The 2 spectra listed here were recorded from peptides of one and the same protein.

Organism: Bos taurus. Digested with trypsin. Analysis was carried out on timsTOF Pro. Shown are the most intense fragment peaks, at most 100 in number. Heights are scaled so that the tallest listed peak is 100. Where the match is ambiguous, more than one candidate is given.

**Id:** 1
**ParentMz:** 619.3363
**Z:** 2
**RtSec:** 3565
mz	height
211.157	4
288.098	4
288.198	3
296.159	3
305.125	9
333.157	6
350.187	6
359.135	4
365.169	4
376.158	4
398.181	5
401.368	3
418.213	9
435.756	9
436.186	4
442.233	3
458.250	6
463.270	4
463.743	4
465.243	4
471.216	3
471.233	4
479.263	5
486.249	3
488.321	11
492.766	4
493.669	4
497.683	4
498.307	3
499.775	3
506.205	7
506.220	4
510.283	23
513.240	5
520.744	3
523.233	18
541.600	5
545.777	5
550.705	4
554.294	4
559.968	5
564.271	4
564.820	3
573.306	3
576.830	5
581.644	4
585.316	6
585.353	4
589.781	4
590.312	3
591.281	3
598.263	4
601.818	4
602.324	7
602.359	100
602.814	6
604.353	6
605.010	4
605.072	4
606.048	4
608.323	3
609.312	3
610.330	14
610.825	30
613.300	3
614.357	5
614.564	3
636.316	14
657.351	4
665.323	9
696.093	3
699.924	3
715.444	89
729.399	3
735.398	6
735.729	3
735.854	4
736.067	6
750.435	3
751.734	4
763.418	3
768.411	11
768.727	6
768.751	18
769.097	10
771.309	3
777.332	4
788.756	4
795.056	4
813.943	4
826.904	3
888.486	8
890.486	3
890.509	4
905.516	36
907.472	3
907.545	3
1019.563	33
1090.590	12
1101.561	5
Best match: FANW[+3.9949]INSIIR
Est. probability: 90%
Labelled peaks:
- y5, 602.359
- y6, 715.444
- y7, 905.516
- y8, 1019.563
- parent-NH3²⁺, 610.825
- y8²⁺, 510.283
- b4, 523.233
- b5, 636.316
- parent-H2O²⁺, 610.330
- y9, 1090.590
- y4, 488.321
- int NW[+3.9949], 305.125
- y7-NH3, 888.486
- b4-NH3, 506.205
- b3, 333.157
- int ANW[+3.9949], 376.158
- y2, 288.198

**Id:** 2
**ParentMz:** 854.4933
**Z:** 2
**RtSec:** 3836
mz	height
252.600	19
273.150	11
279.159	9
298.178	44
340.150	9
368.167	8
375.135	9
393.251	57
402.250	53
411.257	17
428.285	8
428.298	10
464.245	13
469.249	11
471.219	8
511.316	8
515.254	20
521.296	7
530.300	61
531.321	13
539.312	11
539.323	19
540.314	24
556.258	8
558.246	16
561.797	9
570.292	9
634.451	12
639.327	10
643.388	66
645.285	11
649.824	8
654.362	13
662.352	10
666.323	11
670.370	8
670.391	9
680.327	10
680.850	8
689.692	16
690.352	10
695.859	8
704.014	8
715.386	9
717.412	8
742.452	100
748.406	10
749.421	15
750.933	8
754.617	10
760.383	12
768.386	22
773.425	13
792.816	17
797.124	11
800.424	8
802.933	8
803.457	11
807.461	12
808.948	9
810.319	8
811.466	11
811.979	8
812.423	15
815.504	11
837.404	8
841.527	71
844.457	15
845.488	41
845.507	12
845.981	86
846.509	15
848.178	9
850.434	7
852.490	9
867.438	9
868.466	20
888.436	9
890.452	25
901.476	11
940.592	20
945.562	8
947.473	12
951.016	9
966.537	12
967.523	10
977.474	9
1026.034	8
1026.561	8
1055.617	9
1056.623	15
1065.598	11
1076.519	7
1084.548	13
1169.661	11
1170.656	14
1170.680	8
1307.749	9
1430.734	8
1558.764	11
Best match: PLSLQNDVVVLQLNR
Est. probability: 99%
Labelled peaks:
- y6, 742.452
- parent-NH3²⁺, 845.981
- y7, 841.527
- y5, 643.388
- y4, 530.300
- b4-H2O, 393.251
- y3, 402.250
- b3, 298.178
- parent-H2O²⁺, 845.488
- b7, 768.386
- y8, 940.592
- b5, 539.323
- b4, 411.257
- y13²⁺, 749.421
- y10+i, 1170.656
- b9, 966.537
- b10, 1065.598
- y10, 1169.661
- y9, 1055.617
- int LQND, 471.219
- b8-NH3, 850.434

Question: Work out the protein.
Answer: Elastase, neutrophil expressed (ELANE, G3MWP1).

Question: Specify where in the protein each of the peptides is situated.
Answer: PLSLQNDVVVLQLNR (111-125), FANWINSIIR (238-247).

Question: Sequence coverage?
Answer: 9% coverage, from 25 of 284 residues.